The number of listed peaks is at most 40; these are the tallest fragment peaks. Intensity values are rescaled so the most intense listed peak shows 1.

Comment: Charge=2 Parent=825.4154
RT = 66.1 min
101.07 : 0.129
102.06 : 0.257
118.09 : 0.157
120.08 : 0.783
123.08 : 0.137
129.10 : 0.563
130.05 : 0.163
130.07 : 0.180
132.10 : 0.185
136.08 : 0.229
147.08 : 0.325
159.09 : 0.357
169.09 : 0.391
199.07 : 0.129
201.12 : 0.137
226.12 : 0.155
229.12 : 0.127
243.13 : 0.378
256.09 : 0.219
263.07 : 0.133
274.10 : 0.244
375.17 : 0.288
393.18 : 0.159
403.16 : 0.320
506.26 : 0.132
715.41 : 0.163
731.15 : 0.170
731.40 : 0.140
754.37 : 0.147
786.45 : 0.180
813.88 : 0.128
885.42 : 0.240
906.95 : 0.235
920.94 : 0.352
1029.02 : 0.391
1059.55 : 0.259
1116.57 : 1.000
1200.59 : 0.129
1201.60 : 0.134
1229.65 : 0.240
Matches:
1. EGSFLGGSEAGERLLQ - 0.90
Modified residues: none
Molecular formula: C70H112N20O26
Calculated monoisotopic mass: 1648.8057 Da
Error: +6.4 ppm
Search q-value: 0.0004
Organism: Mus musculus
Observed mass: 1648.816 Da
Order not shown by the fragments: E1-S3, G7-E9, G11-L15
Interpreted peaks: Q immonium = 101.07; a1 = 102.06; F immonium = 120.08; y1-17 = 130.05; y1 = 147.08; y2-17 = 243.13; b3-18 = 256.09; b3 = 274.10; b4-18 = 403.16; y6 = 715.41; y7 = 786.45; y10 = 1059.55; y11 = 1116.57; y12 = 1229.65

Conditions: The sample is from Mus musculus. Recorded for this sample: material: brain; strain: C57BL/KS; genotype: Lepr db/+; health: lean control; time: age 15 weeks. Sample preparation did not include digestion with a protease. Fragmented by HCD.